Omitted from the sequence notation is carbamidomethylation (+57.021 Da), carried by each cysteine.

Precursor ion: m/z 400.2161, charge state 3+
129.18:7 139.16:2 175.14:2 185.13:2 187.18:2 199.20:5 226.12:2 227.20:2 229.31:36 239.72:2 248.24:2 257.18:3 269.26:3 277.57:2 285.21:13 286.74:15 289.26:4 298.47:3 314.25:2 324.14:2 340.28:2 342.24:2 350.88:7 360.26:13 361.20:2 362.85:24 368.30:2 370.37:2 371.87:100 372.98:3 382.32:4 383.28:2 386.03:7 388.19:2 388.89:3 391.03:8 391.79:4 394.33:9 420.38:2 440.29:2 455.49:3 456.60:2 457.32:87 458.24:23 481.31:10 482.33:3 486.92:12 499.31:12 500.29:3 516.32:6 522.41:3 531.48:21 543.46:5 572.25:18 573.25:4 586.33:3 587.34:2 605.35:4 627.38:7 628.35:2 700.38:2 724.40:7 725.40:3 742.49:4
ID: HFTIKDPANR (99%)
Mods: none | Formula: C53H83N17O15 | Theoretical neutral mass: 1197.6255 Da | Share of listed intensity explained: 79% | Cleavages seen: 8 of 9 | Source protein: Lysosomal alpha-glucosidase (GAA, P10253) | Species: Homo sapiens | Observed mass: 1197.626 Da | Specificity: one end was not made by the enzyme | Order not fixed by the main ion series: T3-I4
Fragment annotation:
175.14	y1
289.26	y2
360.26	y3
457.32	y4
229.31	y4^2+
572.25	y5
286.74	y5^2+
700.38	y6
350.88	y6^2+
531.48	y9^2+
285.21	b2
499.31	b4
627.38	b5
314.25	b5^2+
742.49	b6
371.87	b6^2+
420.38	b7^2+
440.29	y4-NH3
481.31	b4-H2O
724.40	b6-H2O
362.85	b6-H2O^2+
257.18	a2
394.33	precursor-H2O^3+
361.20	y3 M+1
458.24	y4 M+1
482.33	b4-H2O M+1
500.29	b4 M+1
573.25	y5 M+1
628.35	b5 M+1

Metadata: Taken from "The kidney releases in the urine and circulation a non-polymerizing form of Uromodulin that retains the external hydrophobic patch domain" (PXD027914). Sampled organism(s): Homo sapiens. Conditions of this sample: method: Orbitrap Fusion Lumos, trypsin digest, CID. The proteins were cleaved with trypsin. MS2 fragmentation method: CID. Fragment m/z values are accurate only to about 0.5.